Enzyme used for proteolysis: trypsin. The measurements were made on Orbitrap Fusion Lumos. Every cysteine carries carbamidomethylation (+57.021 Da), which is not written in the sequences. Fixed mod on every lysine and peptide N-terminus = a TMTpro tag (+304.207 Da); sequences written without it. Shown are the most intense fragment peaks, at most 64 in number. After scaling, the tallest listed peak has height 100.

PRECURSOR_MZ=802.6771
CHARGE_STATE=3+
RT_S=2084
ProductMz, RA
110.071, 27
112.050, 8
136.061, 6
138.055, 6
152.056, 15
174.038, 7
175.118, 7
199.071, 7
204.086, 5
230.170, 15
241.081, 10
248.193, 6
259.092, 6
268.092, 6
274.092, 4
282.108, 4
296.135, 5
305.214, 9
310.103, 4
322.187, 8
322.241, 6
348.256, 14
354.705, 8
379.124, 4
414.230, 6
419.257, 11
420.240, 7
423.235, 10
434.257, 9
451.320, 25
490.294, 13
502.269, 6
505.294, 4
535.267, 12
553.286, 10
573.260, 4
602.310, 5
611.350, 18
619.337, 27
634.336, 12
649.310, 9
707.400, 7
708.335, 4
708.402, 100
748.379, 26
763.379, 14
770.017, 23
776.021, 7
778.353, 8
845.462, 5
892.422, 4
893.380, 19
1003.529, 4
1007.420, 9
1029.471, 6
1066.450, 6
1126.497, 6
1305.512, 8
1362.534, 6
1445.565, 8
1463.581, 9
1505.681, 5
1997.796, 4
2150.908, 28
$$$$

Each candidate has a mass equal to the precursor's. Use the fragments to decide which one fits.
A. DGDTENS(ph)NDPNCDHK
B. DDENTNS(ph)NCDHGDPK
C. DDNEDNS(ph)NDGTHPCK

Result: C, DDNEDNS(ph)NDGTHPCK. Matched fragment ions of the b and y series: 2 for A, 4 for B and 14 for C.

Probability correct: 99%
Marked peaks: 708.40 is y3+ | 110.07 is imm. H | 451.32 is y1+ | 770.02 is precursor-H3PO4+++ | 893.38 is b5+ | 611.35 is y2+ | 535.27 is b2+ | 423.24 is y4++ | 1463.58 is b11-H3PO4+ | 1007.42 is b6+ | 305.21 is cleaved tag | 649.31 is b3+ | 778.35 is b4+ | 1305.51 is b9-H3PO4+ | 354.71 is y3++ | 420.24 is b1+ | 502.27 is y6++ | 1362.53 is b10-H3PO4+ | 845.46 is y4+ | 296.14 is internal GTH | 1003.53 is y6+ | 708.34 is y10-H3PO4++